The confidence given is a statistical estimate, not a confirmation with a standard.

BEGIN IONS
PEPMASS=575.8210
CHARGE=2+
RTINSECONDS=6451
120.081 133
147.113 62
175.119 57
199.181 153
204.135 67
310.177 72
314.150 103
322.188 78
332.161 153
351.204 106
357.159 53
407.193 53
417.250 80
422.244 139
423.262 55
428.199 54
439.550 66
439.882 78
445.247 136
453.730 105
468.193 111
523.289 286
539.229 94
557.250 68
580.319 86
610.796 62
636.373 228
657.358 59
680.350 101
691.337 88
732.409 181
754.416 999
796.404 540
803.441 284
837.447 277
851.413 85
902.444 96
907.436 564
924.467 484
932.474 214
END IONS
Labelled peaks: 120.08 Imm-F | 147.11 y1+ | 199.18 a2+ | 204.14 y2+ | 310.18 y6-NH3++ | 351.20 y3+ | 422.24 y4+ | 453.73 y8-H2O++ | 523.29 y5+ | 636.37 y6+ | 796.40 y7+ | 907.44 y8-NH3+ | 924.47 y8+
Call: LIQC[Carbamidomethyl]LTAFGK
How sure: confident
Calculated mass: 1149.6216 Da
Precursor error: +5.1 ppm
Taxon: Toxoplasma gondii
Observed mass: 1149.627 Da
Order taken from the database: none

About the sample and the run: Species listed for the study: Homo sapiens and Toxoplasma gondii RH. The study tests whether the transcription factors AP2XII-1 and AP2XI-2 repress merozoite genes in Toxoplasma tachyzoites. Human fibroblasts were infected with an RH strain in which both factors carry auxin-inducible degrons. The cells were treated with indole-3-acetic acid for 24, 32 or 48 h or mock-treated, and whole-proteome changes were measured in three biological replicates per condition. Recorded for this sample: strain: RH AP2XII-1 mAID / AP2XI-2 mAID; material: infected human foreskin fibroblast cells; genotype: AP2XII-1 and AP2XI-2 conditional double knockdown (auxin-inducible degron); treatment: indole-3-acetic acid (AP2 depletion); time: 48 h; medium: DMEM with 10% fetal bovine serum. Proteolytic enzyme: trypsin. Instrument for these spectra: Q Exactive HF.